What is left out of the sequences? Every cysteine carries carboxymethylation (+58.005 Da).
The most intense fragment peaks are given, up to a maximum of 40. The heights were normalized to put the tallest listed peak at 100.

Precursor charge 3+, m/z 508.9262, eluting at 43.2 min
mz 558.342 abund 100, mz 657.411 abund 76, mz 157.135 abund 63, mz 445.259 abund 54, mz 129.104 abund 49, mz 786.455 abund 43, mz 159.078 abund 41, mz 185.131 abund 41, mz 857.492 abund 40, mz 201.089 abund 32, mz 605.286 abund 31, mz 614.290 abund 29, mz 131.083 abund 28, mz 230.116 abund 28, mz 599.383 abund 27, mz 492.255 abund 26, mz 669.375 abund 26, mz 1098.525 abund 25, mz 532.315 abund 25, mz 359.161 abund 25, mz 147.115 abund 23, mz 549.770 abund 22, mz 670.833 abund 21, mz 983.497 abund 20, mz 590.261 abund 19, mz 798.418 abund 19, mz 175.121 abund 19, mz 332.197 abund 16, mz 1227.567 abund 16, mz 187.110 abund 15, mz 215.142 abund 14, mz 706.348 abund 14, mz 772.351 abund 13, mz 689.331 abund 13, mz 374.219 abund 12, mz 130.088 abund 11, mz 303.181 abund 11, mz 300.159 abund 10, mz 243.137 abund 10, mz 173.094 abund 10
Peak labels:
m/z 147.115: y1+ +K
m/z 332.197: y4+ +GGA
m/z 532.315: y6+ +SL
m/z 669.375: y7+ +H
m/z 798.418: y8+ +Q(+0.98)
m/z 983.497: y10+ +GQ
m/z 492.255: y10++
m/z 1098.525: y11+ +D
m/z 549.770: y11++
m/z 1227.567: y12+ +E
m/z 614.290: y12++
m/z 670.833: y13++ +I
m/z 706.348: y14++ +A
m/z 185.131: b2+ +IA
m/z 129.104: y1-H2O+
m/z 130.088: y1-NH3+
m/z 605.286: y12-H2O++
m/z 157.135: a2+
Possible identities: {"IAIEDGQQ(+0.98)HSLGGAK": "95%", "IAIEDGQ(+0.98)QHSLGGAK": "5%"}
PTMs: deamidation on Q8; Chemical formula: C64H105N19O24; Matched intensity: 43%; Cleavages seen: 10 of 14; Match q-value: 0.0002; Protein: Fibrinogen gamma chain (FGG, A0A8D1JIK3)

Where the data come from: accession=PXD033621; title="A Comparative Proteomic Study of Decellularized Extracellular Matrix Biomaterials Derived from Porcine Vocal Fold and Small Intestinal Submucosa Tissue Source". Sample organism: Sus scrofa. Sample details: material: small intestinal submucosa; treatment: decellularized (commercial). Protease used: trypsin. Spectra were acquired on Orbitrap Fusion.